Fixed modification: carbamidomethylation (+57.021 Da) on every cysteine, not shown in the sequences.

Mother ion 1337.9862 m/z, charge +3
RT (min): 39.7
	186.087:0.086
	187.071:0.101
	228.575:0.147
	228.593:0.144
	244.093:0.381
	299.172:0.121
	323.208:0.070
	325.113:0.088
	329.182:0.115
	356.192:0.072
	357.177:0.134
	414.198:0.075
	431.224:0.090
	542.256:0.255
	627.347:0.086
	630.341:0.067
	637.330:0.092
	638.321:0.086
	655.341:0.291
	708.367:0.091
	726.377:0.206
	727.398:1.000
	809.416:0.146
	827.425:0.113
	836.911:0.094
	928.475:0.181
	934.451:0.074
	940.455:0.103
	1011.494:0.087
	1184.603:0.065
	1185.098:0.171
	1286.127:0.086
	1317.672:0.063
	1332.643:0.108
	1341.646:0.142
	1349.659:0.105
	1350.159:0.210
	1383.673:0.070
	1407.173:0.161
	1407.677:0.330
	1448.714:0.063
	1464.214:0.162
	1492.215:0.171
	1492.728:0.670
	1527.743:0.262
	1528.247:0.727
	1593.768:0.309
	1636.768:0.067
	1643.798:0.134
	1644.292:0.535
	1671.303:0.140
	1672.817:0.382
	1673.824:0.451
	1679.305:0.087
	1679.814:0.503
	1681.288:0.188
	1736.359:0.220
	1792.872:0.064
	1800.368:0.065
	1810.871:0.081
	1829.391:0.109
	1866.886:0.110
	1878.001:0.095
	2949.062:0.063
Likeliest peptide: DAGLGQLATMAGIDQSDFQLLGHPQMTSTVSNPPKEEK
ID confidence: probable, 90%
Precursor error: +0.3 ppm
Share of listed intensity explained: 62%
Cleavages seen: 18 of 37
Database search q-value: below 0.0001
Protein match: Centrosomal protein of 78 kDa (CEP78, Q5JTW2)
Position in protein: 540-577
Protein's organism: Homo sapiens
Measured neutral mass: 4010.937 Da
Residues whose order the peaks leave open: D1-A2, G12-I13, Q15-D17, F18-L21, G22-H23, P24-V30, S31-N32, P34-K38
Labelled peaks: y5 (630.34), y6 +P (727.40), y8 +SN (928.48), y15 (1672.82), y15++ (836.91), y17 +GH (1866.89), y21++ (1184.60), y24++ +QSD (1349.66), y25++ +D (1407.17), y27++ +GI (1492.22), y28++ +A (1527.74), y30++ +TM (1643.80), y31++ +A (1679.31), b2 +DA (187.07), b3 +G (244.09), b4 +L (357.18), b5 +G (414.20), b6 +Q (542.26), b7 +L (655.34), b8 +A (726.38), b9 +T (827.43), b7-H2O (637.33), b8-H2O (708.37), b9-H2O (809.42), b10-H2O (940.46), b11-H2O (1011.49), a4 (329.18), a7 (627.35), int. GQ (186.09), int. LGQ (299.17), int. PPK (323.21), int. GLGQ (356.19), y21++ isotope (1185.10), y24++ isotope (1350.16), y25++ isotope (1407.68), y28++ isotope (1528.25), y15 isotope (1673.82)

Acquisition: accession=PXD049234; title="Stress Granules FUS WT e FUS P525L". Organism: Homo sapiens. Sample details: material: stress granule immunoprecipitate; genotype: FUS wild type; treatment: anti-GFP pull-down (GFP-G3BP1); stress: sodium arsenite 0.5 mM. Enzyme: trypsin. Instrument: Orbitrap Exploris 480 (fragmentation by HCD).